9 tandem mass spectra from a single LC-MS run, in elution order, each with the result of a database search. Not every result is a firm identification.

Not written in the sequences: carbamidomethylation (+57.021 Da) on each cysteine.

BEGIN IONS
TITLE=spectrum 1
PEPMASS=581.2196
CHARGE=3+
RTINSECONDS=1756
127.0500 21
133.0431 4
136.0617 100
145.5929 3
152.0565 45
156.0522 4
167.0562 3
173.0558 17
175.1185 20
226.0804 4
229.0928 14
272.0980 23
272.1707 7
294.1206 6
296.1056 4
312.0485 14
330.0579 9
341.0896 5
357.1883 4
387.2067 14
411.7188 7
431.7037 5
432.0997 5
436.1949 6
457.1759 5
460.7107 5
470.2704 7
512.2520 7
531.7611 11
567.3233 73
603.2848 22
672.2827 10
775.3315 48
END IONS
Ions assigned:
| m/z | ion |
|---|---|
| 175.1185 | y1 +R |
| 272.1707 | y2 +P |
| 470.2704 | y4 +PT |
| 567.3233 | y5 +P |
| 436.1949 | y7^2+ +HS[+79.9663] |
| 173.0558 | b2 +GD |
| 387.2067 | y7-98^2+ |
| 512.2520 | y9-98^2+ |
| 672.2827 | y11-98^2+ |
| 133.0431 | Imm-C(cam) |
Putative peptide: GDQCCYSHS[+79.9663]PPTPR
Probability correct: 98%
Precursor mass error: -0.9 ppm | Share of listed intensity explained: 31% | Cleavages seen: 6 of 13 | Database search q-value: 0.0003 | Species: Homo sapiens | Neutral mass: 1740.637 Da

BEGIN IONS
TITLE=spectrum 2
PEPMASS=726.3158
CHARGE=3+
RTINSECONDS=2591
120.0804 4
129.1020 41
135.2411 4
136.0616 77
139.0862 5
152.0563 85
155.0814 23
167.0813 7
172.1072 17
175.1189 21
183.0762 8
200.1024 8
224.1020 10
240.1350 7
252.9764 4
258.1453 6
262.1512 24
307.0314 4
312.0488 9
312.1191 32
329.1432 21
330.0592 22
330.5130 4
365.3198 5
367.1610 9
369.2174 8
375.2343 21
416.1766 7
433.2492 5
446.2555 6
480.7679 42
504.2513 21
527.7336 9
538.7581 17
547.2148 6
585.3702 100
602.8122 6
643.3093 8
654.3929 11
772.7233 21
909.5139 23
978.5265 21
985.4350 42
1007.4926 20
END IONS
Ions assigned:
| m/z | ion |
|---|---|
| 175.1189 | y1 +R |
| 262.1512 | y2 +S |
| 375.2343 | y3 +L |
| 585.3702 | y5 +PL |
| 1007.4926 | y9 |
| 504.2513 | y9^2+ |
| 200.1024 | b2 +QA |
| 329.1432 | b3 +E |
| 654.3929 | y6-98 |
| 909.5139 | y9-98 |
| 538.7581 | y10-98^2+ |
| 602.8122 | y11-98^2+ |
| 183.0762 | b2-17 |
| 312.1191 | b3-17 |
| 985.4350 | b9-18 |
| 172.1072 | a2 |
| 155.0814 | PG internal |
| 240.1350 | EK-18 internal |
| 258.1453 | EK internal |
| 416.1766 | GTQE internal |
Putative peptide: QAEMGTQEKS[+79.9663]PGTS[+79.9663]PLLSR
Probability correct: 95%
Precursor mass error: -0.8 ppm | Share of listed intensity explained: 51% | Cleavages seen: 7 of 18 | Species: Homo sapiens | Neutral mass: 2175.926 Da

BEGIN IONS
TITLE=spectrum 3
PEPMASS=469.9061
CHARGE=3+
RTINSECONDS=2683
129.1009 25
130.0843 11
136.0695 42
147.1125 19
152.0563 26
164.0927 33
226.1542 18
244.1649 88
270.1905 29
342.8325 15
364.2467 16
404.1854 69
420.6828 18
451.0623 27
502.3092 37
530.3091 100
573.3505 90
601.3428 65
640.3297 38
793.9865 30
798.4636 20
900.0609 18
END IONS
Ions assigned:
| m/z | ion |
|---|---|
| 147.1125 | y1 +K |
| 244.1649 | y2 +P |
| 404.1854 | y7^2+ |
| 270.1905 | b2 +RI |
| 530.3091 | b4 +PY |
| 601.3428 | b5 +A |
| 129.1009 | y1-18 |
| 130.0843 | y1-17 |
| 226.1542 | y2-18 |
| 502.3092 | a4 |
| 573.3505 | a5 |
Putative peptide: RIPYAPS[+79.9663]GEIPK
Probability correct: 90%
Precursor mass error: +0.4 ppm | Share of listed intensity explained: 66% | Cleavages seen: 5 of 11 | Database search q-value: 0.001 | Species: Homo sapiens | Neutral mass: 1406.696 Da

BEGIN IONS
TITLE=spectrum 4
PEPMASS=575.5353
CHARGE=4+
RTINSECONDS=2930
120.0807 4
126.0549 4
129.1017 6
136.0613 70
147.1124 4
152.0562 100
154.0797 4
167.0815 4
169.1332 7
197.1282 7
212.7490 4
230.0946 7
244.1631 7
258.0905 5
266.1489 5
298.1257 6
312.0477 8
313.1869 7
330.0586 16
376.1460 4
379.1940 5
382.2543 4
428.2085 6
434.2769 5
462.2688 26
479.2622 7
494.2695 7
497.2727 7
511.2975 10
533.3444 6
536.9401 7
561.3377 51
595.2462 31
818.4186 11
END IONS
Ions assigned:
| m/z | ion |
|---|---|
| 147.1124 | y1 +K |
| 244.1631 | y2 +P |
| 595.2462 | y5 +PSS[+79.9663] |
| 298.1257 | y5^2+ |
| 197.1282 | b2 +VP |
| 462.2688 | b5 +PAP |
| 561.3377 | b6 +V |
| 818.4186 | b8 +PC |
| 129.1017 | y1-18 |
| 313.1869 | y3-98 |
| 497.2727 | y5-98 |
| 169.1332 | a2 |
| 434.2769 | a5 |
| 533.3444 | a6 |
| 266.1489 | PPA internal |
| 379.1940 | PPPS internal |
Putative peptide: VPPAPVPCPPPSPGPSAVPSS[+79.9663]PK
Probability correct: 85%
Precursor mass error: +0.1 ppm | Share of listed intensity explained: 41% | Cleavages seen: 7 of 22 | Species: Homo sapiens | Neutral mass: 2298.112 Da

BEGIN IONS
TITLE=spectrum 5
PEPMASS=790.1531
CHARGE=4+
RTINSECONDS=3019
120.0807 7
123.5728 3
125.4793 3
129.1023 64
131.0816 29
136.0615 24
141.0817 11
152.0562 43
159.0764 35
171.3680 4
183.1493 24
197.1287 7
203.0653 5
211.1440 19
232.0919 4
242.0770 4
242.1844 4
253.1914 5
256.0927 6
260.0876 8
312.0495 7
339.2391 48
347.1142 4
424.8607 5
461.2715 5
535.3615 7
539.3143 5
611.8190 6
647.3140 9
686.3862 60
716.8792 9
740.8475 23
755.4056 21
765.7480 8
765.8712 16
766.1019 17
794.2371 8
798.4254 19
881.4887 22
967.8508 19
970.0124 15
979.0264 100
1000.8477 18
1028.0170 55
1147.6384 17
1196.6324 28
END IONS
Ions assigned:
| m/z | ion |
|---|---|
| 461.2715 | y4 |
| 686.3862 | y7 +PGA |
| 765.8712 | y14^2+ |
| 1028.0170 | y19^2+ |
| 798.4254 | y22^3+ +PLK |
| 159.0764 | b2 +AS |
| 129.1023 | y1-18 |
| 242.1844 | y2-18 |
| 755.4056 | y8-98 |
| 611.8190 | y12-98^2+ |
| 716.8792 | y14-98^2+ |
| 256.0927 | b3-18 |
| 979.0264 | b19-18^2+ |
| 131.0816 | a2 |
| 183.1493 | LP-28 internal |
| 197.1287 | PV internal |
| 203.0653 | SD internal |
| 211.1440 | LP internal |
| 242.0770 | SDG-18 internal |
| 260.0876 | SDG internal |
| 339.2391 | PLK internal |
| 535.3615 | PLKPV internal |
| 120.0807 | Imm-F |
Putative peptide: ASDGSFSLPLKPVISQPIHDSKS[+79.9663]PGASNLK
Probability correct: 85%
Precursor mass error: -0.7 ppm | Share of listed intensity explained: 65% | Cleavages seen: 6 of 29 | Species: Homo sapiens | Neutral mass: 3156.583 Da

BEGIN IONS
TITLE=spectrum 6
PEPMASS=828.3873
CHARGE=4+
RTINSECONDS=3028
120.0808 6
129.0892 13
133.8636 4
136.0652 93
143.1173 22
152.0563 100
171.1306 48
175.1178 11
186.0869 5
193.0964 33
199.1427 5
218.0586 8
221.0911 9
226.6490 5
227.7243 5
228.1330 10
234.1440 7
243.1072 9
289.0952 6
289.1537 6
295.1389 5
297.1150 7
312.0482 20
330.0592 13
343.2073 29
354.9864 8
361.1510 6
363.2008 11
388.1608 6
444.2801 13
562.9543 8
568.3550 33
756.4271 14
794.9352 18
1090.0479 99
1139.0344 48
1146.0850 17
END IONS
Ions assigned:
| m/z | ion |
|---|---|
| 175.1178 | y1 +R |
| 343.2073 | y3 +PA |
| 568.3550 | y5 +PK |
| 562.9543 | y14^3+ |
| 1139.0344 | y20^2+ |
| 228.1330 | b3 +GIG |
| 794.9352 | y14-98^2+ |
| 1090.0479 | y20-98^2+ |
| 143.1173 | a2 |
| 186.0869 | GAG internal |
| 243.1072 | GQG internal |
| 289.0952 | AGC internal |
| 361.1510 | CLS internal |
| 120.0808 | Imm-F |
Putative peptide: GIGYGQGAGCLSTDTGEHLGLQFQQS[+79.9663]PKPAR
Probability correct: 60%
Neutral mass: 3309.520 Da

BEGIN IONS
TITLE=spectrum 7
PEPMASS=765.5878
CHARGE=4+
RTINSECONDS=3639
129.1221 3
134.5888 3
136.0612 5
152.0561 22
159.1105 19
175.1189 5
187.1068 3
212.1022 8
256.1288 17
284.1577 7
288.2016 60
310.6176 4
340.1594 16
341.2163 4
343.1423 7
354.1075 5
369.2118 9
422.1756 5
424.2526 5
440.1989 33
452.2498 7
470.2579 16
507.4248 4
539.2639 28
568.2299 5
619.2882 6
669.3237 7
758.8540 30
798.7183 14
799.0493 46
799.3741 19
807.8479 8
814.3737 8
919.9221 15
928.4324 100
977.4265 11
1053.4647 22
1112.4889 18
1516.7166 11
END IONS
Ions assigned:
| m/z | ion |
|---|---|
| 175.1189 | y1 +R |
| 288.2016 | y2 +L |
| 669.3237 | y5 +HED |
| 807.8479 | y13^2+ |
| 977.4265 | y16^2+ +PNQ |
| 187.1068 | b2 +SV |
| 354.1075 | b3 +S[+79.9663] |
| 568.2299 | b5 +LT |
| 1112.4889 | b20^2+ |
| 1516.7166 | y13-98 |
| 758.8540 | y13-98^2+ |
| 928.4324 | y16-98^2+ |
| 256.1288 | b3-98 |
| 369.2118 | b4-98 |
| 470.2579 | b5-98 |
| 159.1105 | a2 |
| 212.1022 | PN internal |
| 340.1594 | PNQ internal |
| 343.1423 | PMN internal |
| 539.2639 | PPMNV internal |
Putative peptide: SVS[+79.9663]LTPPMNVPNQPLGHGWMS[+79.9663]HEDLR
Probability correct: 65%
Alternative assignments: S[+79.9663]VSLTPPMNVPNQPLGHGWMS[+79.9663]HEDLR (10%); SVSLT[+79.9663]PPMNVPNQPLGHGWMS[+79.9663]HEDLR (10%)
The peaks do not settle the modification site.
Species: Homo sapiens | Neutral mass: 3058.322 Da

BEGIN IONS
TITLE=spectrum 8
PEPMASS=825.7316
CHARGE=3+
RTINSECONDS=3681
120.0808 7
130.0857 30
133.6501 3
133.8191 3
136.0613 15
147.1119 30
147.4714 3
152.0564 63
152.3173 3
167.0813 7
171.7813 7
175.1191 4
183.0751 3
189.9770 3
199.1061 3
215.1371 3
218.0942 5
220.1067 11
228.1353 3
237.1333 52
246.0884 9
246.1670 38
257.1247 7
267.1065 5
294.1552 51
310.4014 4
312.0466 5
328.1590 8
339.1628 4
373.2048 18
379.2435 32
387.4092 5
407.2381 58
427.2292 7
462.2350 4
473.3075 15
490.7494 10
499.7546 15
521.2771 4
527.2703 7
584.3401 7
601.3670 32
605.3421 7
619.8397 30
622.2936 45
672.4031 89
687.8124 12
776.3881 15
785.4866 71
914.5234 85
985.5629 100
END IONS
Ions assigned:
| m/z | ion |
|---|---|
| 147.1119 | y1 +K |
| 473.3075 | y4 +QVV |
| 601.3670 | y5 +Q |
| 672.4031 | y6 +A |
| 785.4866 | y7 +L |
| 914.5234 | y8 +E |
| 985.5629 | y9 +A |
| 237.1333 | b2 +VH |
| 294.1552 | b3 +G |
| 407.2381 | b4 +L |
| 605.3421 | b6 +PT |
| 130.0857 | y1-17 |
| 584.3401 | y5-17 |
| 379.2435 | a4 |
| 199.1061 | PT internal |
| 218.0942 | MN-28 internal |
| 228.1353 | QV internal |
| 246.0884 | MN internal |
| 257.1247 | QQ internal |
| 328.1590 | AQQ internal |
| 427.2292 | AQQV internal |
Putative peptide: VHGLPTTS[+79.9663]PSGMNMAELAQQVVK
Probability correct: 50%
Alternative assignments: VHGLPTTSPS[+79.9663]GMNMAELAQQVVK (30%); VHGLPTT[+79.9663]SPSGMNMAELAQQVVK (15%)
The peaks do not settle the modification site.
Species: Homo sapiens | Neutral mass: 2474.173 Da

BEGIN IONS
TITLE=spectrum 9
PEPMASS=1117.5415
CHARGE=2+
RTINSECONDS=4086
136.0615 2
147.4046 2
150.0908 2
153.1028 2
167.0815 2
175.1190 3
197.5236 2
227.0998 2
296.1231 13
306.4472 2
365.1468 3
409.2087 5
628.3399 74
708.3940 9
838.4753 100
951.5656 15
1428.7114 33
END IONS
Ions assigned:
| m/z | ion |
|---|---|
| 175.1190 | y1 +R |
| 628.3399 | y5 |
| 838.4753 | y7 +PI |
| 951.5656 | y8 +I |
| 1428.7114 | y12 |
| 708.3940 | b7-98 |
Putative peptide: VLS[+79.9663]PESLSCTEIPIPLNER
Probability correct: 75%
Alternative assignments: VLSPES[+79.9663]LSCTEIPIPLNER (15%)
The peaks do not settle the modification site.
Species: Homo sapiens | Neutral mass: 2233.068 Da

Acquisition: The specimen is from Homo sapiens. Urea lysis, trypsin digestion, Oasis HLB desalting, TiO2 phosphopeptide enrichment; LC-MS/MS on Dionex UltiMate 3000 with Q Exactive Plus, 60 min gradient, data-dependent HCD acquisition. Digested with trypsin. Measured on Q Exactive Plus.